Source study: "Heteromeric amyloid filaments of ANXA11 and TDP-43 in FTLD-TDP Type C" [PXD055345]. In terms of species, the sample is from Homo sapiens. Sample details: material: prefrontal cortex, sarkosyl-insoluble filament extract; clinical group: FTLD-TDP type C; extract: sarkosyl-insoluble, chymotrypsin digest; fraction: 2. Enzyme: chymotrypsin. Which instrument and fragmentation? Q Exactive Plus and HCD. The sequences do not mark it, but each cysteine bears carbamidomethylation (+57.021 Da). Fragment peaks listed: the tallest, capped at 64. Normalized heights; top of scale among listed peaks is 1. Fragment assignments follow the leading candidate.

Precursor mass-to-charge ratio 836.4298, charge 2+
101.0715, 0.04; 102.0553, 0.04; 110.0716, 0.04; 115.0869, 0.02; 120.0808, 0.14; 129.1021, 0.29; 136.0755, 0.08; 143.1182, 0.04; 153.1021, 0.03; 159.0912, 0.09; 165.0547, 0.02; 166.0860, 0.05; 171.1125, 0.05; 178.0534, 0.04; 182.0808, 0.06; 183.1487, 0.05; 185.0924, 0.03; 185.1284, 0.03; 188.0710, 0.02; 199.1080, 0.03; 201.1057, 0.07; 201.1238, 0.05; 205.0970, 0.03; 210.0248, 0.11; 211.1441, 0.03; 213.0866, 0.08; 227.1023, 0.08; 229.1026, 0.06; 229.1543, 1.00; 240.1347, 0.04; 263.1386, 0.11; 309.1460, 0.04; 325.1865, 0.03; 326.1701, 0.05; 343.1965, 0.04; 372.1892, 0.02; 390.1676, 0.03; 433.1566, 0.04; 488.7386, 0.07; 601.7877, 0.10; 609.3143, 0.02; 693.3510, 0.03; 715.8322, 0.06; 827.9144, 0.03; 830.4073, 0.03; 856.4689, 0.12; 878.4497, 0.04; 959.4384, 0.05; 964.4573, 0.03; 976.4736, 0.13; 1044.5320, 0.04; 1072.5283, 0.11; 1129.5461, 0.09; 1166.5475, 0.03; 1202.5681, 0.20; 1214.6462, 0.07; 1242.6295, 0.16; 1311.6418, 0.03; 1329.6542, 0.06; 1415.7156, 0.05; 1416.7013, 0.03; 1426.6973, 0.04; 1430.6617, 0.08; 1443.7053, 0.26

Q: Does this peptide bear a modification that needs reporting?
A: No.

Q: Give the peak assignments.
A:
  229.1543 y2 +PL
  343.1965 y3 +N
  433.1566 b4
  830.4073 b7 +IQR
  959.4384 b8 +E
  1072.5283 b9 +I
  1129.5461 b10 +G
  1242.6295 b11 +I
  1329.6542 b12 +S
  1443.7053 b13 +N
  211.1441 y2-H2O
  325.1865 y3-H2O
  326.1701 y3-NH3
  1311.6418 b12-H2O
  1044.5320 a9
  1415.7156 a13
  827.9144 precursor-NH3(2+)
  372.1892 internal-GISN
  101.0715 immonium Q
  102.0553 immonium E

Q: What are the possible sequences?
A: SDTEIQREIGISNPL [secure]

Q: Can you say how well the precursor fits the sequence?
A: Calc. m/z 836.4310, error -1.5 ppm.

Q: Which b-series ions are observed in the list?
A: b4, b7, b8, b9, b10, b11, b12 and b13.

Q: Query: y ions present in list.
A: y2 and y3.

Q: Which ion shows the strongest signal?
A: The peak at m/z 229.1543 comes from y2, that is, the last 2 residues (PL), charge 1+.